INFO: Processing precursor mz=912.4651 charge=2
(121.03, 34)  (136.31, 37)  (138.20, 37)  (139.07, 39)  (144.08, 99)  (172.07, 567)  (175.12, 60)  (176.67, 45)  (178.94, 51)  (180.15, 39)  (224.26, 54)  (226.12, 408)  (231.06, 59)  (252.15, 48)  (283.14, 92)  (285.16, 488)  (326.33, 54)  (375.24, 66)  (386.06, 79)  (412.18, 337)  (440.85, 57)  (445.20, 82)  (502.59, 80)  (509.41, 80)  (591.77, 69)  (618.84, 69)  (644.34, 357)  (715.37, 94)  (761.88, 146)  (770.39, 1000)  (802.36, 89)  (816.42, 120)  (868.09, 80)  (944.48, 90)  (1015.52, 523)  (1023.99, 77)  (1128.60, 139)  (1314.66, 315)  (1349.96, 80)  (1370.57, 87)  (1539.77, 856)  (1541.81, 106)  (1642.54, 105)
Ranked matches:
#1 NGIPQGEIAQTAGPDTVR [0.99]
Elemental formula: C76H126N24O28 | Share of listed intensity explained: 78% | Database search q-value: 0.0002 | Neutral mass: 1822.916 Da | Order not shown by the fragments: N1-G2, P4-Q5, G6-E7, G13-D15, T16-V17
Peak identities: y15 2+ 770.39; y15 1539.77; b2 172.07; y10 1015.52; b3 285.16; internal PQ 226.12; y6 644.34; internal PQGE 412.18; y13 1314.66; y15-NH3 2+ 761.88; y11 1128.60; y8 816.42; a2 144.08; y7 715.37; internal PQG 283.14; y9 944.48; y3 375.24; y1 175.12

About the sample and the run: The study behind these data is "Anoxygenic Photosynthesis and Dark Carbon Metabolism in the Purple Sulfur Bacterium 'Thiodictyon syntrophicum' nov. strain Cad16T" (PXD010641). The sample originates from Candidatus Thiodictyon syntrophicum str. Cad16. The sample: strain: Cad16T; genome: GCA_002813775.1; material: cells from in situ dialysis bag culture; medium: autotrophic Pfennig's medium II; setting: Lake Cadagno chemocline, in situ. The protease used was trypsin. The spectra come from Q Exactive, and fragmentation was by HCD.